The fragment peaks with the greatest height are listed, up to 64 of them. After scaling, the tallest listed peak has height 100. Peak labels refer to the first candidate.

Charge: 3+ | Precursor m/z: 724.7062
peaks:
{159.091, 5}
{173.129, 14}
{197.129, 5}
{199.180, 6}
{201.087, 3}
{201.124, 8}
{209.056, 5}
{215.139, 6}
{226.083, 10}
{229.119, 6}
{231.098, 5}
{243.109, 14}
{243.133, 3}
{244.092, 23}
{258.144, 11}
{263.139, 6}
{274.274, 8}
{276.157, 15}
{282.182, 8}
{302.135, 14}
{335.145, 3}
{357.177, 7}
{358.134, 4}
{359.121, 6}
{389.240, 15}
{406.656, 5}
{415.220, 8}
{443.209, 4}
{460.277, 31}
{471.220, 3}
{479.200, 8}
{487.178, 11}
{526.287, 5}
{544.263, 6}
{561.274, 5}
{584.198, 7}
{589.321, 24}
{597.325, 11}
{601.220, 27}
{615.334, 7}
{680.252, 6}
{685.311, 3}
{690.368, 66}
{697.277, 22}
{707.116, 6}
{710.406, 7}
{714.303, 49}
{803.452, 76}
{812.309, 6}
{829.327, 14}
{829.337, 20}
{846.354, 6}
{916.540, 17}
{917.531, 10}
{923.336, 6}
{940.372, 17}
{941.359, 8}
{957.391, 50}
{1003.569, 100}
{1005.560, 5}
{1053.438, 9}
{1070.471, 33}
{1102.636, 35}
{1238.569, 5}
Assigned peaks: y9 1003.569; y7 803.452; y6 690.368; b8 957.391; b6 714.303; y10 1102.636; b9 1070.471; y4 460.277; b5 601.220; y5 589.321; internal QD 244.092; b6-NH3 697.277; b7 829.337; b8-NH3 940.372; y8 916.540; y3 389.240; y2 276.157; b2 243.109; internal SI-CO 173.129; internal TEA 302.135; b4 487.178; y2-H2O 258.144; b2-NH3 226.083; b9-NH3 1053.438; internal SI 201.124; internal LTEA 415.220; internal ENI 357.177; b5-NH3 584.198; b7-NH3 812.309; internal LT 215.139; internal ID 229.119; internal DEN 359.121; internal TE 231.098; internal LT-H2O 197.129; b11-H2O 1238.569; b3 358.134; internal LE 243.133; internal EA 201.087; internal NIDQ 471.220
Sequence: NQDENIDQLVSILTEALEK
Probability correct: 99%
Molecular formula: C92H154N24O36; Explained intensity: 83%; Bonds covered: 16 of 18; Protein: Uncharacterized protein (SMACR_05559, A0A8S8ZTV1); Residues: 81-99; Organism: Sordaria macrospora; Measured neutral mass: 2171.097 Da; Stretches of unproven order: N1-Q2, E18-K19

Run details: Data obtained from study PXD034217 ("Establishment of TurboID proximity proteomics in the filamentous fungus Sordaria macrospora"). Taxon: Sordaria macrospora. Conditions of this sample: material: mycelium; medium: Sordaria Westergaard's medium with 50 nM biotin and 40 mg/L arginine; time: 4 days growth; treatment: biotin boost 10 µM, 30 min; extract: biotin affinity purification (Strep-Tactin). Protease used: trypsin. The peptides were measured on Q Exactive HF. Fragments with a clear isotope pattern were recalculated as singly charged ions.